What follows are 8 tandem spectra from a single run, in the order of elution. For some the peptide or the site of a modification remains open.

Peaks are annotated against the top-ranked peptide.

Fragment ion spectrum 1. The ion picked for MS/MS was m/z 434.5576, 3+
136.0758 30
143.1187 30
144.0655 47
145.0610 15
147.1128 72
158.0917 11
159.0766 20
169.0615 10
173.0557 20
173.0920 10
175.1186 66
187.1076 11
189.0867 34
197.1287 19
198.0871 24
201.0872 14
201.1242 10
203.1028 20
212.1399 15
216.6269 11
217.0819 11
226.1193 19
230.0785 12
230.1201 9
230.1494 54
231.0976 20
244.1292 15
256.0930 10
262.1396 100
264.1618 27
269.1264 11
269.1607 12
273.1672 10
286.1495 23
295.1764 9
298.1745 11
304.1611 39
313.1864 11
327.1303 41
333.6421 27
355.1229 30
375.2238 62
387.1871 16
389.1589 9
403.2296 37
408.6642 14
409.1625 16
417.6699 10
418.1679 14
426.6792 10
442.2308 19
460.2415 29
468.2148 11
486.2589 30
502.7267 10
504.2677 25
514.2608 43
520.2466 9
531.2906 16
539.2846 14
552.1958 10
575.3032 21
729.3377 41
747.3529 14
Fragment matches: y1 = 147.11, y2 = 262.14, y3 = 375.22, y4 = 504.27, y5 = 575.30, y7 = 747.35, b2 = 230.15, b3 = 313.19, b4 = 442.23, y2-H2O = 244.13, y4-H2O = 486.26, y7-H2O = 729.34, b2-H2O = 212.14, b3-H2O = 295.18
Sequence: TKT[Dehydrated]EIGDAEIDK (prob. 45%) / TKTEIGD[Dehydrated]AEIDK (prob. 25%) / T[Dehydrated]KTEIGDAEIDK (prob. 15%)
Positional isomers that this scan does not fully resolve.

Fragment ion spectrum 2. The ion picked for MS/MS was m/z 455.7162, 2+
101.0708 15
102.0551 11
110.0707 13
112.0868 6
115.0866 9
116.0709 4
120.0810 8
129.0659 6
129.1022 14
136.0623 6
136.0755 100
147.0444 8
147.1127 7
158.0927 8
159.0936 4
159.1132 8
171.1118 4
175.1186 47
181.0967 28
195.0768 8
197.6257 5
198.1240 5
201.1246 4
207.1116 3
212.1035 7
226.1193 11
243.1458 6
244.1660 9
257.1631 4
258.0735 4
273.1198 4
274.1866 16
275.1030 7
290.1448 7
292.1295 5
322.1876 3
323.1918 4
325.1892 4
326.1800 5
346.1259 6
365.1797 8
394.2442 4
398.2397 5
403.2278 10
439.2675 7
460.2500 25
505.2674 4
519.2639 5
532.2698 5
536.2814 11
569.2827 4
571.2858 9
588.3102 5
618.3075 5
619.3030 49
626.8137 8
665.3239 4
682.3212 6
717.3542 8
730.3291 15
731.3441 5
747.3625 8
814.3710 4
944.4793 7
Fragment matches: y1 = 175.12, y2 = 274.19, y3 = 403.23, y4 = 532.27, y5 = 619.30, y6 = 747.36, b2 = 292.13, y1-NH3 = 158.09, y2-NH3 = 257.16, y6-NH3 = 730.33, y6-H2O^2 = 365.18, b2-NH3 = 275.10, internal SEE = 346.13, immonium Q = 101.07, immonium E = 102.06, immonium R-NH3 = 112.09, immonium Y = 136.08
Sequence: YQSEEVR (prob. 99%)

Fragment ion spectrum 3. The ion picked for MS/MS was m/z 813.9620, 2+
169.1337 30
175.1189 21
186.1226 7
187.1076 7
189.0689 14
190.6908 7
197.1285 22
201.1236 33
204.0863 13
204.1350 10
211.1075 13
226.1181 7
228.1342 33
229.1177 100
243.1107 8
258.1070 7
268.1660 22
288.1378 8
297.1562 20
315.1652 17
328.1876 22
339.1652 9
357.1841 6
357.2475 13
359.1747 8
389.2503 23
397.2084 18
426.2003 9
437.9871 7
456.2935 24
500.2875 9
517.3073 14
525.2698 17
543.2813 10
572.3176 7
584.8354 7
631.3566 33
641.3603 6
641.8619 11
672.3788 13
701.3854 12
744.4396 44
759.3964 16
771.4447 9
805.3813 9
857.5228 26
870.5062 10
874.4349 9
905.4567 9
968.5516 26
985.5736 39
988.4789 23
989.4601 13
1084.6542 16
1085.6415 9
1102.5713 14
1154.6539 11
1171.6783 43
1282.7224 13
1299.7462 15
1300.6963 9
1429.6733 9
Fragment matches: y1 = 204.14, y3 = 389.25, y4 = 517.31, y5 = 631.36, y6 = 744.44, y7 = 857.52, y8 = 985.57, y9 = 1084.65, y10 = 1171.68, y11 = 1299.75, b2 = 229.12, b3 = 328.19, b5 = 543.28, y1-H2O = 186.12, y1-NH3 = 187.11, y4-NH3 = 500.29, y8-NH3 = 968.55, y10-NH3 = 1154.65, y11-NH3 = 1282.72, y11-H2O^2 = 641.36, y11-NH3^2 = 641.86, b2-H2O = 211.11, b5-H2O = 525.27, a2 = 201.12, internal VQ = 228.13, internal NQ = 243.11, internal VQS-H2O = 297.16, internal VQS = 315.17
Sequence: VEVQSVQILNQKGK[Carbamidomethyl] (prob. 40%) / VEVQSVQILNQK[Carbamidomethyl]GK (prob. 35%)
Positional isomers that this scan does not fully resolve.

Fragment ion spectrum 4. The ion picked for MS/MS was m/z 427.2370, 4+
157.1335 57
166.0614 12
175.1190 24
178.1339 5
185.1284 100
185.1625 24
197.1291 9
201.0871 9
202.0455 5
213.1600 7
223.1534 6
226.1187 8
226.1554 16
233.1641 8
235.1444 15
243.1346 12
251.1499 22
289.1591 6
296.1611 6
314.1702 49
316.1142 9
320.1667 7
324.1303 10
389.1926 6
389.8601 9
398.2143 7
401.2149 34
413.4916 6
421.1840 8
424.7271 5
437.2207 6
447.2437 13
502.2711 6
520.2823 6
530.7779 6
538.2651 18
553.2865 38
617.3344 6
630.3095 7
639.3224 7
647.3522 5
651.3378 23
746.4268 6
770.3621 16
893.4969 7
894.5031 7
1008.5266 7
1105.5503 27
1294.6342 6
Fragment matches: y1 = 175.12, y3 = 437.22, y4 = 538.27, y5 = 651.34, y7 = 893.50, y7^2 = 447.24, y8 = 1008.53, y9 = 1105.55, y9^2 = 553.29, y10^2 = 617.33, b2 = 213.16, a2 = 185.16, y7 iso1 = 894.50
Sequence: IVYPKPDGK[Carbamidomethyl]LTFDR (prob. 75%)

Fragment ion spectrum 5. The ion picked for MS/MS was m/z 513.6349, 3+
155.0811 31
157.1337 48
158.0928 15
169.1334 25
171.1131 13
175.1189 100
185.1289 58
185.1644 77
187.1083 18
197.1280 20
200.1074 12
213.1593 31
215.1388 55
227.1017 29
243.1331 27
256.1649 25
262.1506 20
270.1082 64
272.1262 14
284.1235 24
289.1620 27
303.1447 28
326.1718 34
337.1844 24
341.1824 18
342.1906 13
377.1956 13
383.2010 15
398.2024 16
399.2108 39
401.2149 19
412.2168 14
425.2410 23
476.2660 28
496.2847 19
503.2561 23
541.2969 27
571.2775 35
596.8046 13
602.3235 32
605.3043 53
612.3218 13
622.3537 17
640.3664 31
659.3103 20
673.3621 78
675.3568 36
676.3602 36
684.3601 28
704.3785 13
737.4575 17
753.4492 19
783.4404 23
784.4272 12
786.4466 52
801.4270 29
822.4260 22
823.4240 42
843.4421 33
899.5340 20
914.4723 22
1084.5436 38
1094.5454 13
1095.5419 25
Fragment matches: y1 = 175.12, y3 = 377.20, y4 = 476.27, y5 = 605.30, y6 = 704.38, y7 = 801.43, y7^2 = 401.21, y10 = 1084.54, b2 = 213.16, b7 = 737.46, y1-NH3 = 158.09, a2 = 185.16, internal PGE = 284.12, internal EPV = 326.17, internal KPGE = 412.22, internal PVEV = 425.24
Sequence: IVLKPGEPVEVAMR at M+1 (prob. 85%)

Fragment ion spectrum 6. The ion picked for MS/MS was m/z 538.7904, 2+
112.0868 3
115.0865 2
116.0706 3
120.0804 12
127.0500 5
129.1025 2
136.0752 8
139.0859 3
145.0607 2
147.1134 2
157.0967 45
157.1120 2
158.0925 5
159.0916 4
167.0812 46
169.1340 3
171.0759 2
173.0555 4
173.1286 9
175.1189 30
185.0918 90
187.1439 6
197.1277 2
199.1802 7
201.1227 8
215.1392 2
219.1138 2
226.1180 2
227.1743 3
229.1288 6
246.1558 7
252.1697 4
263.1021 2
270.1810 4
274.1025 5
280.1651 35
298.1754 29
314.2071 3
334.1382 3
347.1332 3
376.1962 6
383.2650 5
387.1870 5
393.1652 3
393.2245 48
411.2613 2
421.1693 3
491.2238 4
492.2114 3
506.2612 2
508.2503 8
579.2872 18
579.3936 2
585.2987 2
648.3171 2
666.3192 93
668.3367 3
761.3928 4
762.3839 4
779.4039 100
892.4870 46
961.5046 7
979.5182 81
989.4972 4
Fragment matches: y1 = 175.12, y2 = 246.16, y3 = 393.22, y4 = 508.25, y5 = 579.29, y6 = 666.32, y7 = 779.40, y8 = 892.49, y9 = 979.52, b2 = 185.09, b3 = 298.18, b4 = 411.26, y1-NH3 = 158.09, y2-NH3 = 229.13, y3-NH3 = 376.20, y4-NH3 = 491.22, y7-H2O = 761.39, y7-NH3 = 762.38, y9-H2O = 961.50, b2-H2O = 167.08, b3-H2O = 280.17, a2 = 157.10, a3 = 270.18, a4 = 383.27, internal SI-CO = 173.13, internal IL-CO = 199.18, internal SI = 201.12, internal FA = 219.11, internal IL = 227.17, internal DF = 263.10, internal SAD = 274.10, internal SIL = 314.21, internal ADF = 334.14, internal LSAD = 387.19, internal SADF = 421.17, immonium R-NH3 = 112.09, immonium F = 120.08
Sequence: PSILSADFAR (prob. 99%)

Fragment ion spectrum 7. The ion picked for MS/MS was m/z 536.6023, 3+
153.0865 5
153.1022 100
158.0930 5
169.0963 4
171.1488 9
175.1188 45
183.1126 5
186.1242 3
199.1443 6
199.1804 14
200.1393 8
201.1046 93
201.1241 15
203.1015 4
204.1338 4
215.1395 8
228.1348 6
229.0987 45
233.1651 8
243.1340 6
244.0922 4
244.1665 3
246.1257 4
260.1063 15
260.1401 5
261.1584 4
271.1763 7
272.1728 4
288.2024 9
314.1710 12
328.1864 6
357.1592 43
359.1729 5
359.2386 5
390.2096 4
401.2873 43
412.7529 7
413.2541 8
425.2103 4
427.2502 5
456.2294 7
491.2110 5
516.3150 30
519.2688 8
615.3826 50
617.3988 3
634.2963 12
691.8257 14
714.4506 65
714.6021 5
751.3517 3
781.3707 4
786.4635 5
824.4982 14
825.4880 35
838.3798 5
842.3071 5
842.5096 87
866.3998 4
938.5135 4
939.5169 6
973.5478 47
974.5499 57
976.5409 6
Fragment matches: y1 = 175.12, y2 = 288.20, y3 = 359.24, y4 = 519.27, y4^2 = 260.14, y5 = 634.30, y6 = 781.37, y7 = 838.38, b2 = 199.14, b3 = 314.17, b4 = 427.25, y1-NH3 = 158.09, y2-NH3 = 271.18, a2 = 171.15
Sequence: VVDLVNEGFDC[Carbamidomethyl]AIR at M+1 (prob. 90%)

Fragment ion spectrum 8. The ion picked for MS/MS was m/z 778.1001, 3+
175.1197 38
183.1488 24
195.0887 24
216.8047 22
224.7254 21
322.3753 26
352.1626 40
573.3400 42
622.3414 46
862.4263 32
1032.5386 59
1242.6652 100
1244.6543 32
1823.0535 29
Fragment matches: y1 = 175.12, y5 = 573.34, y8 = 862.43, y10 = 1032.54, y12 = 1242.67, b3 = 352.16, internal HG = 195.09
Sequence: DVHGVLLLDKPLGLSSN[Deamidated]DALVR (prob. 90%)

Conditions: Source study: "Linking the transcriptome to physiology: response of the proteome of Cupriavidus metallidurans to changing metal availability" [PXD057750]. Sample source (organism): Cupriavidus metallidurans CH34. Cleaved with trypsin. Fragmentation by HCD; spectra measured on Orbitrap Exploris 480.